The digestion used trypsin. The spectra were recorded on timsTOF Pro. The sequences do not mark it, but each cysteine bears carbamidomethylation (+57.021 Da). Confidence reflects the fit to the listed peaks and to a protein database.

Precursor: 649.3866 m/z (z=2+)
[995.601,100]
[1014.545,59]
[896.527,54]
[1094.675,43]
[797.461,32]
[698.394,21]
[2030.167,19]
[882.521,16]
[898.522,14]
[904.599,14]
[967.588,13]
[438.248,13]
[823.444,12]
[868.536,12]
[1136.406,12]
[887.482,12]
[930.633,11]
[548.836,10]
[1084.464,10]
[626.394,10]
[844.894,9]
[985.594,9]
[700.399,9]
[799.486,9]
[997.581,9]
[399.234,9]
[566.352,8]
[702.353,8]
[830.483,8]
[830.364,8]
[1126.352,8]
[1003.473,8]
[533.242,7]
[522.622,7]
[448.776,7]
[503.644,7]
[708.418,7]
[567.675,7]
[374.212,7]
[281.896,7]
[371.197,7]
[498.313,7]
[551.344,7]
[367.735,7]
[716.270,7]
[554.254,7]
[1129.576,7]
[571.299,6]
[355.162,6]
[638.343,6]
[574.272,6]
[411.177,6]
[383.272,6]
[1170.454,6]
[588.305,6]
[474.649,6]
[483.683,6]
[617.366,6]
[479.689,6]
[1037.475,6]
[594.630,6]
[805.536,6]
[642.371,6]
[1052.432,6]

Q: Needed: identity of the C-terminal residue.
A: Glycine [G].

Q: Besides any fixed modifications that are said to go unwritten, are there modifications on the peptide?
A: Yes (oxidation on M6).

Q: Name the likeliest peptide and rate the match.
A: LIRPAM[+15.9949]VVVVQG
How sure: confident, 99%

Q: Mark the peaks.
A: b_9 at 995.601, b_8 at 896.527, b_10 at 1094.675, b_7 at 797.461, b_6 at 698.394, a_8 at 868.536, b_7^2 at 399.234, b_3 at 383.272

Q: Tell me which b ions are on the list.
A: b3, b6, b7, b8, b9 and b10.

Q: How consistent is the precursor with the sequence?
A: Calculated m/z 649.3867 implies an error of -0.1 ppm.